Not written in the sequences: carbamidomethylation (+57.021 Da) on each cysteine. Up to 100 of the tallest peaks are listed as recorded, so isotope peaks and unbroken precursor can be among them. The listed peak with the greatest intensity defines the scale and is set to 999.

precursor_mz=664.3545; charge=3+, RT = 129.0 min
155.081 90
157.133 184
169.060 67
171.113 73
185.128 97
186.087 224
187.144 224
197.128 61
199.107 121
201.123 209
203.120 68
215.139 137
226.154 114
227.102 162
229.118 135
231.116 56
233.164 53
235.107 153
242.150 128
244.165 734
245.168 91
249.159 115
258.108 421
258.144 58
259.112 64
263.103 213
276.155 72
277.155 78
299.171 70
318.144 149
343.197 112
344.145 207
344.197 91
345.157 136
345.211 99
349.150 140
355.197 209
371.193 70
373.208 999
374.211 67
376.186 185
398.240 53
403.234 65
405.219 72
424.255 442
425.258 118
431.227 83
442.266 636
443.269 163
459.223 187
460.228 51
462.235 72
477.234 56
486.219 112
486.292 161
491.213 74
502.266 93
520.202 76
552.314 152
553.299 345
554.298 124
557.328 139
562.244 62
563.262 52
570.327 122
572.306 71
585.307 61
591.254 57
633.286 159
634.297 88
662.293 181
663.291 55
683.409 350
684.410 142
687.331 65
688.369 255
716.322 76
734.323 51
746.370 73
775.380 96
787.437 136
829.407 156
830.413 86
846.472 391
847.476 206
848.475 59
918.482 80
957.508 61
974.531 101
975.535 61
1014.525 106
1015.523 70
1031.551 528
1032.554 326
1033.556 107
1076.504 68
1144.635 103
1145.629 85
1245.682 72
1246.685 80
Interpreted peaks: 226.154 y2-18, 244.165 y2, 245.168 y2 isotope, 258.108 b3, 259.112 b3 isotope, 277.155 y5-17^2+, 299.171 int(IGQ), 343.197 a4, 344.145 int(DID), 345.211 y3, 349.150 int(GQY), 371.193 b4, 376.186 int(IDF), 424.255 y4-18, 425.258 y4-18 isotope, 442.266 y4, 443.269 y4 isotope, 462.235 int(IGQY), 477.234 int(DFLT), 486.219 b5, 491.213 int(DIDF), 502.266 int(YLQP), 552.314 y5-18, 553.299 y5-17, 554.298 y5-17 isotope, 570.327 y5, 633.286 b6, 683.409 y6, 684.410 y6 isotope, 746.370 b7, 829.407 b8-18, 830.413 b8-18 isotope, 846.472 y7, 847.476 y7 isotope, 848.475 y7 2nd isotope, 957.508 y8-17, 974.531 y8, 975.535 y8 isotope, 1014.525 y9-17, 1015.523 y9-17 isotope, 1031.551 y9, 1032.554 y9 isotope, 1033.556 y9 2nd isotope, 1144.635 y10, 1145.629 y10 isotope, 1245.682 y11, 1246.685 y11 isotope
ID: AADIDFLTIGQYLQPTPK, 0.99
Theoretical neutral mass: 1990.0411 Da; Explained intensity: 55%; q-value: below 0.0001; From protein: Lipoyl synthase (lipA, Q5LRM3); Position in protein: 241-258; Species: Ruegeria pomeroyi; Order taken from the database: A1-D3, P17-K18

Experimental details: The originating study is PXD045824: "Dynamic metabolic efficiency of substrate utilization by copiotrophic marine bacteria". Species in the dataset: Alteromonas macleodii and Ruegeria pomeroyi DSS-3. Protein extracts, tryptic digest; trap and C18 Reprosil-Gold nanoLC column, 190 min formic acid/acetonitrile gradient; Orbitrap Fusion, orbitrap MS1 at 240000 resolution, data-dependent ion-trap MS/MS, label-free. Recorded for this sample: strain: DSS-3; material: cells; medium: acetate. Proteins were proteolysed with trypsin. Spectrometer: Orbitrap Fusion.